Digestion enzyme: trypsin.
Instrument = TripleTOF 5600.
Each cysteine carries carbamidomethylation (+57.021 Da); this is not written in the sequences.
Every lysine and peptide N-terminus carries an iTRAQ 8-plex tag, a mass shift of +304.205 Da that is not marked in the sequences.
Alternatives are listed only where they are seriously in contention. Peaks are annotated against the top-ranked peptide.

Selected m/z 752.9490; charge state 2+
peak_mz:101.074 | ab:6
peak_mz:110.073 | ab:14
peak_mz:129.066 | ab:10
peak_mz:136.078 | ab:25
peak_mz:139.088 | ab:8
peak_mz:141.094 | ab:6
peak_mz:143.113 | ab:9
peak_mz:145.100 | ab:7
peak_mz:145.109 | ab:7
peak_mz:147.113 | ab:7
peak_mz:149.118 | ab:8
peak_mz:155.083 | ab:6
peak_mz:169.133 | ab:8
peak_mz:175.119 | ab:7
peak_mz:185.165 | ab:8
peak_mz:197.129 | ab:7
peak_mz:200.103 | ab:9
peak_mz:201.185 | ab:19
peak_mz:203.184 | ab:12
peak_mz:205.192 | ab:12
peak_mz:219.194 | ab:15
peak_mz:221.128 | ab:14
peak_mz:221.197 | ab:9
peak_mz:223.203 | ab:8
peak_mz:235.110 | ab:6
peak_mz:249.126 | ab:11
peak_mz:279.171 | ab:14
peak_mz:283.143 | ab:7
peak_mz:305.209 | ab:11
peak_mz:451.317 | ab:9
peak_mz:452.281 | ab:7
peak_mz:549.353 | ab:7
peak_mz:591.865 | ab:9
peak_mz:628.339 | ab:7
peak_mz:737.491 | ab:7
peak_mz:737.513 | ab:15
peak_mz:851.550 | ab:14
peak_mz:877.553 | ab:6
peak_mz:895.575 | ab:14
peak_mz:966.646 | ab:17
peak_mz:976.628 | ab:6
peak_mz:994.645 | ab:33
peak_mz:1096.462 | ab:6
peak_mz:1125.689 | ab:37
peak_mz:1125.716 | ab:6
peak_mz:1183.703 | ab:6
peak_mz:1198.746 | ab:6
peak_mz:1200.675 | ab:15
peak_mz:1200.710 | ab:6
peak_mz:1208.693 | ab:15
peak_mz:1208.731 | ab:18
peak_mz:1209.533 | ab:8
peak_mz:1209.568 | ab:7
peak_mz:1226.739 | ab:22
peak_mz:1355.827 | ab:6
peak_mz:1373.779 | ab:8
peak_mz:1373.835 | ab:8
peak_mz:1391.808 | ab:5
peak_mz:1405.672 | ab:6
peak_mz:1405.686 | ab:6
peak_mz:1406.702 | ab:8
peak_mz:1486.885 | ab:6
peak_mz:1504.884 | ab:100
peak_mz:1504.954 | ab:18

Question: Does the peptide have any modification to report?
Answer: None to report.

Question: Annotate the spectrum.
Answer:
| m/z | ion |
|---|---|
| 279.171 | y2 |
| 737.513 | b1 |
| 895.575 | b3 |
| 994.645 | b4 |
| 1125.689 | b5 |
| 1226.739 | b6 |
| 976.628 | b4-H2O |
| 1208.731 | b6-H2O |
| 1198.746 | a6 |

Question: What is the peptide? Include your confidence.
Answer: KGTVMTFL
Assignment confidence: 0.98

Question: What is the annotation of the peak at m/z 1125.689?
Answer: Identity of m/z 1125.689: b5 - the first 5 residues (KGTVM), charge 1+.